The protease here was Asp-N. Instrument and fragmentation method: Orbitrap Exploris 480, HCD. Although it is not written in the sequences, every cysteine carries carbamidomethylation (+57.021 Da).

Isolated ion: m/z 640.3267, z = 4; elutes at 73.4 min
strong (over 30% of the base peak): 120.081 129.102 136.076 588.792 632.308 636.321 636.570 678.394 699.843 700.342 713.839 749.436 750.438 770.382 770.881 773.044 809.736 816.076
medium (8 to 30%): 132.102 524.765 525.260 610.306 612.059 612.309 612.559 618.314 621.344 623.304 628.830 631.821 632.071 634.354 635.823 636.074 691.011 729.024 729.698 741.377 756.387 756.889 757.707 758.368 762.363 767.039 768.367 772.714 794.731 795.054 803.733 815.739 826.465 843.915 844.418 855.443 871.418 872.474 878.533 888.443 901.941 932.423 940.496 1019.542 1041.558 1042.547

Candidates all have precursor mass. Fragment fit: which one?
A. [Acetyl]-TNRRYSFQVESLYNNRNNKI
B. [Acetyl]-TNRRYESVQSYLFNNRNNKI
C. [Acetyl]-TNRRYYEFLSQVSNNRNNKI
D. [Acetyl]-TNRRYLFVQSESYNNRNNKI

B, [Acetyl]-TNRRYESVQSYLFNNRNNKI.

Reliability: near certain
Labelled peaks: 120.081 = immonium F; 132.102 = y1; 136.076 = immonium Y; 524.765 = b8++; 588.792 = b9++; 623.304 = b10-H2O++; 632.308 = b10++; 635.823 = prec-H2O++++; 636.074 = prec-NH3++++; 636.321 = prec-NH3++++ iso1; 636.570 = prec-NH3++++ iso2; 691.011 = b16+++; 713.839 = b11++; 729.024 = b17+++; 767.039 = b18+++; 770.382 = b12++; 770.881 = b12++ iso1; 809.736 = b19+++; 843.915 = b13++; 844.418 = b13++ iso1; 855.443 = y7-NH3; 872.474 = y7; 932.423 = b7-NH3; 1019.542 = y8